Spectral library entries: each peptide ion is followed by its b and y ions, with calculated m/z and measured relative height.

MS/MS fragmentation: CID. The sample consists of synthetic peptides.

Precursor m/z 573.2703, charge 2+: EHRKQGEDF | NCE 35
m/z 166.09 I 17 = y1
m/z 267.11 I 25 = b2
m/z 276.16 I 3 = b4++
m/z 281.11 I 3 = y2
m/z 340.19 I 1 = b5++
m/z 362.17 I 3 = y6++
m/z 368.70 I 4 = b6++
m/z 410.16 I 6 = y3
m/z 423.21 I 2 = b3
m/z 433.22 I 7 = b7++
m/z 440.22 I 3 = y7++
m/z 467.18 I 6 = y4
m/z 490.73 I 77 = b8++
m/z 508.75 I 53 = y8++
m/z 551.30 I 54 = b4
m/z 595.24 I 2 = y5
m/z 679.36 I 4 = b5
m/z 723.33 I 1 = y6
m/z 736.38 I 4 = b6
m/z 865.43 I 3 = b7
m/z 879.43 I 2 = y7
m/z 980.45 I 100 = b8
m/z 1016.49 I 19 = y8

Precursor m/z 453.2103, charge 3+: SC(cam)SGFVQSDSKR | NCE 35
m/z 152.11 I 1 = y2++
m/z 175.12 I 1 = y1
m/z 248.07 I 11 = b2
m/z 253.14 I 1 = y4++
m/z 296.66 I 1 = y5++
m/z 303.21 I 1 = y2
m/z 335.10 I 2 = b3
m/z 360.69 I 2 = y6++
m/z 390.25 I 1 = y3
m/z 392.12 I 1 = b4
m/z 410.22 I 3 = y7++
m/z 483.75 I 2 = y8++
m/z 505.27 I 1 = y4
m/z 512.26 I 9 = y9++
m/z 539.19 I 1 = b5
m/z 555.78 I 100 = y10++
m/z 592.26 I 2 = b11++
m/z 592.30 I 2 = y5
m/z 635.80 I 4 = y11++
m/z 638.26 I 1 = b6
m/z 720.36 I 1 = y6
m/z 766.32 I 1 = b7
m/z 819.43 I 1 = y7
m/z 853.35 I 1 = b8
m/z 966.50 I 1 = y8
m/z 968.38 I 1 = b9

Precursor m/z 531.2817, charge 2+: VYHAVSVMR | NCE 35
m/z 175.12 I 4 = y1
m/z 236.12 I 1 = b4++
m/z 263.14 I 1 = b2
m/z 285.66 I 1 = b5++
m/z 296.17 I 1 = y5++
m/z 306.16 I 9 = y2
m/z 329.17 I 21 = b6++
m/z 400.20 I 100 = b3
m/z 400.22 I 100 = y7++
m/z 405.23 I 4 = y3
m/z 444.23 I 3 = b8++
m/z 471.24 I 11 = b4
m/z 481.75 I 11 = y8++
m/z 492.26 I 12 = y4
m/z 570.30 I 6 = b5
m/z 591.33 I 14 = y5
m/z 657.34 I 2 = b6
m/z 662.37 I 24 = y6
m/z 756.40 I 12 = b7
m/z 799.42 I 11 = y7
m/z 887.44 I 2 = b8
m/z 962.49 I 1 = y8

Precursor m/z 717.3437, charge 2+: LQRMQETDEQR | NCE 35
m/z 242.15 I 2 = b2
m/z 303.18 I 40 = y2
m/z 329.18 I 1 = b5++
m/z 389.17 I 1 = y6++
m/z 398.25 I 7 = b3
m/z 432.22 I 48 = y3
m/z 444.22 I 1 = b7++
m/z 501.74 I 2 = b8++
m/z 518.72 I 1 = y8++
m/z 529.29 I 4 = b4
m/z 547.25 I 4 = y4
m/z 566.26 I 1 = b9++
m/z 596.77 I 6 = y9++
m/z 630.29 I 2 = b10++
m/z 648.29 I 19 = y5
m/z 657.35 I 6 = b5
m/z 660.80 I 2 = y10++
m/z 777.34 I 7 = y6
m/z 786.39 I 21 = b6
m/z 887.44 I 6 = b7
m/z 905.40 I 8 = y7
m/z 1002.47 I 100 = b8
m/z 1036.44 I 17 = y8
m/z 1131.51 I 48 = b9
m/z 1192.54 I 1 = y9
m/z 1259.57 I 11 = b10

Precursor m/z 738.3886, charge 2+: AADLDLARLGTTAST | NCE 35
m/z 207.10 I 1 = y2
m/z 258.11 I 3 = b3
m/z 278.13 I 3 = y3
m/z 371.19 I 4 = b4
m/z 379.18 I 8 = y4
m/z 413.72 I 1 = b8++
m/z 470.27 I 1 = b9++
m/z 480.23 I 17 = y5
m/z 486.22 I 10 = b5
m/z 495.78 I 1 = y10++
m/z 498.78 I 1 = b10++
m/z 537.25 I 18 = y6
m/z 549.30 I 3 = b11++
m/z 553.30 I 1 = y11++
m/z 599.30 I 30 = b6
m/z 599.82 I 30 = b12++
m/z 609.84 I 2 = y12++
m/z 635.34 I 48 = b13++
m/z 650.34 I 38 = y7
m/z 670.34 I 100 = b7
m/z 678.86 I 91 = b14++
m/z 702.87 I 4 = y14++
m/z 806.44 I 33 = y8
m/z 826.44 I 66 = b8
m/z 877.47 I 28 = y9
m/z 939.53 I 85 = b9
m/z 990.56 I 14 = y10
m/z 996.55 I 67 = b10
m/z 1097.59 I 45 = b11
m/z 1105.58 I 11 = y11
m/z 1198.64 I 40 = b12
m/z 1218.67 I 3 = y12
m/z 1269.68 I 44 = b13
m/z 1333.70 I 1 = y13
m/z 1356.71 I 1 = b14

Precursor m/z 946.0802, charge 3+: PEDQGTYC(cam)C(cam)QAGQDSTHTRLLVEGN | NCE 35
m/z 319.12 I 5 = y3
m/z 342.13 I 24 = b3
m/z 418.19 I 11 = y4
m/z 451.26 I 3 = y8++
m/z 470.19 I 17 = b4
m/z 519.79 I 7 = y9++
m/z 527.21 I 8 = b5
m/z 531.28 I 6 = y5
m/z 570.31 I 7 = y10++
m/z 613.83 I 23 = y11++
m/z 628.26 I 12 = b6
m/z 644.36 I 9 = y6
m/z 671.34 I 8 = y12++
m/z 735.37 I 6 = y13++
m/z 763.88 I 31 = y14++
m/z 791.32 I 21 = b7
m/z 799.40 I 37 = y15++
m/z 800.46 I 27 = y7
m/z 863.43 I 31 = y16++
m/z 901.51 I 100 = y8
m/z 951.35 I 5 = b8
m/z 968.37 I 6 = b17++
m/z 1018.89 I 9 = b18++
m/z 1038.57 I 14 = y9
m/z 1096.94 I 31 = b19++
m/z 1104.99 I 42 = y19++
m/z 1111.38 I 3 = b9
m/z 1139.62 I 17 = y10
m/z 1184.03 I 29 = y21++
m/z 1226.65 I 11 = y11
m/z 1310.48 I 7 = b11
m/z 1341.68 I 13 = y12
m/z 1370.09 I 9 = y24++
m/z 1469.73 I 2 = y13
m/z 1495.56 I 2 = b13
m/z 1526.76 I 9 = y14
m/z 1597.79 I 3 = y15
m/z 1610.58 I 11 = b14
m/z 1697.62 I 1 = b15

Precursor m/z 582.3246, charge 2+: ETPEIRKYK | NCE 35
m/z 231.10 I 1 = b2
m/z 310.18 I 6 = y2
m/z 328.15 I 1 = b3
m/z 354.23 I 2 = y5++
m/z 418.75 I 2 = y6++
m/z 438.27 I 100 = y3
m/z 457.19 I 3 = b4
m/z 467.28 I 62 = y7++
m/z 509.27 I 45 = b8++
m/z 517.80 I 66 = y8++
m/z 570.28 I 11 = b5
m/z 594.37 I 4 = y4
m/z 707.46 I 8 = y5
m/z 726.38 I 2 = b6
m/z 836.50 I 5 = y6
m/z 854.47 I 7 = b7
m/z 933.55 I 11 = y7
m/z 1017.54 I 7 = b8
m/z 1034.60 I 1 = y8